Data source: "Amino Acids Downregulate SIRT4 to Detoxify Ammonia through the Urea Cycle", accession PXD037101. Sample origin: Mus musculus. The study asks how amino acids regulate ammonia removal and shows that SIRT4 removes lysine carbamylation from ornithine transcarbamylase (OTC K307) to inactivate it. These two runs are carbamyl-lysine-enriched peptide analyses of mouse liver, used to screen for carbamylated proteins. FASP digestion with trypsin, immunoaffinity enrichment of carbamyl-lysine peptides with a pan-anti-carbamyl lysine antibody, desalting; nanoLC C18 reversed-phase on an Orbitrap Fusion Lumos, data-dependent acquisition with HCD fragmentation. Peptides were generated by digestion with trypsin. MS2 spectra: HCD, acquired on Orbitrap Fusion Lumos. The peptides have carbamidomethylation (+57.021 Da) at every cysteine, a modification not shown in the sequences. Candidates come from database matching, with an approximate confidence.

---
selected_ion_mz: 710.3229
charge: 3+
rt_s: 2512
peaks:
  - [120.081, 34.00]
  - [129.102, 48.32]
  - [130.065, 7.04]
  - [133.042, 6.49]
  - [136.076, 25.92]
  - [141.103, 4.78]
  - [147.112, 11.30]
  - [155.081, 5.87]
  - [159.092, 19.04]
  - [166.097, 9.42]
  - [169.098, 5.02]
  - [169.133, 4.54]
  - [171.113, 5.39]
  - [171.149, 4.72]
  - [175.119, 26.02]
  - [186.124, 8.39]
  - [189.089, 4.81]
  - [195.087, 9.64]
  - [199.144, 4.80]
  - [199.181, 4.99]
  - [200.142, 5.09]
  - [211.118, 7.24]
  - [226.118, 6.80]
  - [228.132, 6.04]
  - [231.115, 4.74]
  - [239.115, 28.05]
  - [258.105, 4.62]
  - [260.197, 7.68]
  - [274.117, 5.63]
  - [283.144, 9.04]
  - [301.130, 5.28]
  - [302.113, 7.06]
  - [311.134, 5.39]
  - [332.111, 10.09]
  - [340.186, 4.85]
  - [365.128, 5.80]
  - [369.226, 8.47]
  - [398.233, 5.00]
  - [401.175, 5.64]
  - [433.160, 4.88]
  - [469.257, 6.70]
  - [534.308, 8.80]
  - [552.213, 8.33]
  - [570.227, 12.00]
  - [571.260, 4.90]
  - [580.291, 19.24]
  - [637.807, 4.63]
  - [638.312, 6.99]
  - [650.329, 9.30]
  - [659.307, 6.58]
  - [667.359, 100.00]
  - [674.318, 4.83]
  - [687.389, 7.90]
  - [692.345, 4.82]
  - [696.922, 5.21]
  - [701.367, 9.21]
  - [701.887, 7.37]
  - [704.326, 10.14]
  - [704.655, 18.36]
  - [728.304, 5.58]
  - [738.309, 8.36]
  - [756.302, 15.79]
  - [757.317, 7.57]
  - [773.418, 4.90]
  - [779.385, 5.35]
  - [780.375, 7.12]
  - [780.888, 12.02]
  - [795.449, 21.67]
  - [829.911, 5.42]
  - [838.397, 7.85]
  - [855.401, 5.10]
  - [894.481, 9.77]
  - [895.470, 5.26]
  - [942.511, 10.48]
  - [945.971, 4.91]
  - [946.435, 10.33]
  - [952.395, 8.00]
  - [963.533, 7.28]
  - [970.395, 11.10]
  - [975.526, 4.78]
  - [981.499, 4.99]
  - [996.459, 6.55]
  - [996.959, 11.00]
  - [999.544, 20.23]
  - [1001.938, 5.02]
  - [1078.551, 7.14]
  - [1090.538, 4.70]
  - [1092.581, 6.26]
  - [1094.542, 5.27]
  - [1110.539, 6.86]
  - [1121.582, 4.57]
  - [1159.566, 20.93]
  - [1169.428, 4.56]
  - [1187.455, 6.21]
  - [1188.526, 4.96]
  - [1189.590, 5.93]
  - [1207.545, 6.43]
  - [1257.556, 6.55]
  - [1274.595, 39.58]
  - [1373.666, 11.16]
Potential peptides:
1. HTSEDWVDCGFKPTFFR, confident, 99%
Chemical formula: C97H133N25O28S | Calculated monoisotopic mass: 2127.9473 Da | Bonds covered: 12 of 16 | From protein: Glycerol-3-phosphate acyltransferase 1, mitochondrial (Gpam, Q61586) | Position in protein: 29-45 | Taxon: Mus musculus | Measured neutral mass: 2127.947 Da
Fragment ions:
120.081 → imm(F)
133.042 → imm(C(cam))
159.092 → imm(W)
175.119 → y1
189.089 → TS internal
211.118 → a2
239.115 → b2
274.117 → DW-CO internal
302.113 → DW internal
332.111 → SED internal
365.128 → CGF internal
398.233 → y6++
433.160 → TSED internal
469.257 → y3
552.213 → b5-H2O
570.227 → b5
580.291 → y9++
637.807 → y10++
638.312 → y10++ isotope
650.329 → y5-NH3
667.359 → y5
704.326 → prec-H2O+++
704.655 → prec-NH3+++
728.304 → a6
756.302 → b6
780.375 → y12++
795.449 → y6
942.511 → y7
952.395 → b8-H2O
970.395 → b8
996.459 → y16++
996.959 → y16++ isotope
999.544 → y8
1159.566 → y9
1169.428 → b10-H2O
1187.455 → b10
1257.556 → y10-NH3
1274.595 → y10
1373.666 → y11